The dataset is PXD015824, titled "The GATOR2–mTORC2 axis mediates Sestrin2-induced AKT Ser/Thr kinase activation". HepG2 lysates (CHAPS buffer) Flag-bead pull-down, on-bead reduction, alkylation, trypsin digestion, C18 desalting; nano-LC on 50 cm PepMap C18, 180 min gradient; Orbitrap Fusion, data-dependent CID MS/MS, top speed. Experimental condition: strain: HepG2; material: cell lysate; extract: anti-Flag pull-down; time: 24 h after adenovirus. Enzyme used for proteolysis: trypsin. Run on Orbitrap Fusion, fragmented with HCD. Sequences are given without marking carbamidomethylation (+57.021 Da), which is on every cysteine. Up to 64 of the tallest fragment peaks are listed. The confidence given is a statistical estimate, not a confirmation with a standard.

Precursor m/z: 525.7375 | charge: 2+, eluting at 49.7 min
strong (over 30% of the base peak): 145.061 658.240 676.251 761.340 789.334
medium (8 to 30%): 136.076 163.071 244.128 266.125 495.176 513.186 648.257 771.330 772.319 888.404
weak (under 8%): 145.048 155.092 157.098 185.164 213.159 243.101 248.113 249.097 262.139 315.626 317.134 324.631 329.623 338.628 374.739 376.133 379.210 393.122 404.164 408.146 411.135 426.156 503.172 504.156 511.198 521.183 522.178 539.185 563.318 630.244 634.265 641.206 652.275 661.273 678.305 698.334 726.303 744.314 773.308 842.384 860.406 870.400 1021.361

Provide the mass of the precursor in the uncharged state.
1049.460 Da, where the mass equals 2 times (m/z − 1.00728).

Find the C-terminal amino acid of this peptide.
S = serine.

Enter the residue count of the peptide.
Residues: 9.

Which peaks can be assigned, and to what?
y2 = 163.071 | y3 = 262.139 | b2 = 266.125 | b3 = 426.156 | b4 = 513.186 | b5 = 676.251 | b5^2 = 338.628 | b6 = 789.334 | b7 = 888.404 | y2-H2O = 145.061 | y3-H2O = 244.128 | b2-H2O = 248.113 | b2-NH3 = 249.097 | b3-H2O = 408.146 | b4-H2O = 495.176 | b5-H2O = 658.240 | b5-H2O^2 = 329.623 | b6-H2O = 771.330 | b7-H2O = 870.400 | a5 = 648.257 | a6 = 761.340 | a7 = 860.406 | int(VG) = 157.098 | int(LV-CO) = 185.164 | int(LV) = 213.159 | int(CSY-H2O) = 393.122 | int(CSY) = 411.135 | imm Y = 136.076

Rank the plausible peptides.
HQCSYLVGS, 99%